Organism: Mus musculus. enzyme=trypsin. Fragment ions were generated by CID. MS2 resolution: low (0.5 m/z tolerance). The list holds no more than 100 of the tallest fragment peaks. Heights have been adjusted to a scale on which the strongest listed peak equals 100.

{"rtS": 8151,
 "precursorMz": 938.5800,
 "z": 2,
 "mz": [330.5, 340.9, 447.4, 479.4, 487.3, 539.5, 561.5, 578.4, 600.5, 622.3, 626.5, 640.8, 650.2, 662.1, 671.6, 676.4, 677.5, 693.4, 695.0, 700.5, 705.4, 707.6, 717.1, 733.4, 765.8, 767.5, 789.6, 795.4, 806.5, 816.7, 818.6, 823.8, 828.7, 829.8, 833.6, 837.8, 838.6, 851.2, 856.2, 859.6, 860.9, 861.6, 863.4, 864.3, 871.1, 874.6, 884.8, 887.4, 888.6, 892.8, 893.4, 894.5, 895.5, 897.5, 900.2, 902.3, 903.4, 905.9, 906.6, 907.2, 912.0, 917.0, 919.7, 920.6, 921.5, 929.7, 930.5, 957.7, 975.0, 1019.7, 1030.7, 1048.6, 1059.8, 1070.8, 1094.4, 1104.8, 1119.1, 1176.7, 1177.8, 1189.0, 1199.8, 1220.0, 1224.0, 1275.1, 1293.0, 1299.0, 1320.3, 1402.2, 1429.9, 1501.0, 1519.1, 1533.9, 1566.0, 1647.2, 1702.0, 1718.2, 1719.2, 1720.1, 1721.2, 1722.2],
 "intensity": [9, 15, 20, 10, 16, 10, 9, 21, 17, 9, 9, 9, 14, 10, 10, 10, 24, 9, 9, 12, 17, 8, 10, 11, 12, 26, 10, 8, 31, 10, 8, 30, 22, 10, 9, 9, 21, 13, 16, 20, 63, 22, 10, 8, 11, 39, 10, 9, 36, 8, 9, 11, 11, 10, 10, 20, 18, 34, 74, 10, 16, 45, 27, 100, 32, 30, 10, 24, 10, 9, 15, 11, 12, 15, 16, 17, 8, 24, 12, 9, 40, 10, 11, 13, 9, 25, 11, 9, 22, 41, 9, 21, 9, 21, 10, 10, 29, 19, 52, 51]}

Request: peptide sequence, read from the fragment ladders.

Precursor m/z = 938.5800, charge = 2+, neutral mass = 1875.145 Da.

y series, reading in from the C-terminus, initial value water plus a proton (19.018):
y2 447.4: +428.4 = a gap (could be A + K(+229.16), in either order)
y3 578.4: +131.0 = M
y4 677.5: +99.1 = V
y5 806.5: +129.0 = E
y6 919.7: +113.2 = L/I
y7 1048.6: +128.9 = E
y8 1176.7: +128.1 = Q
y9 1533.9: +357.2 = K(+229.16)
Difference between MH+ and the last y ion: 342.3 = L/I with the terminal +229.16

Stepping through the b ions from the N-terminus, beginning from a proton (1.007):
b2 700.5: +699.5 = a gap (could be K(+229.16) + L/I, after taking off the terminal +229.16, in either order)
b3 828.7: +128.2 = Q
b4 957.7: +129.0 = E
b5 1070.8: +113.1 = L/I
b6 1199.8: +129.0 = E
b7 1299.0: +99.2 = V
b8 1429.9: +130.9 = M
b9 1501.0: +71.1 = A
MH+ minus water minus the last b ion: 357.1 = K(+229.16)

Match: (tmt)-LK(tmt)QEIEVMAK(tmt), calculated mass 1875.147 Da. Caveat: nothing in these steps tells L from I.

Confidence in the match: 99%
Peaks accounted for: y2 at 447.4, y3 at 578.4, y4 at 677.5, b2 at 700.5, y9^2+ at 767.5, y5 at 806.5, b3 at 828.7, b3 isotope at 829.8, y6 at 919.7, precursor-H2O^2+ at 929.7, b4 at 957.7, y7 at 1048.6, b5 at 1070.8, y8 at 1176.7, y8 isotope at 1177.8, b6 at 1199.8, b7 at 1299.0, b8 at 1429.9, b9 at 1501.0, y9 at 1533.9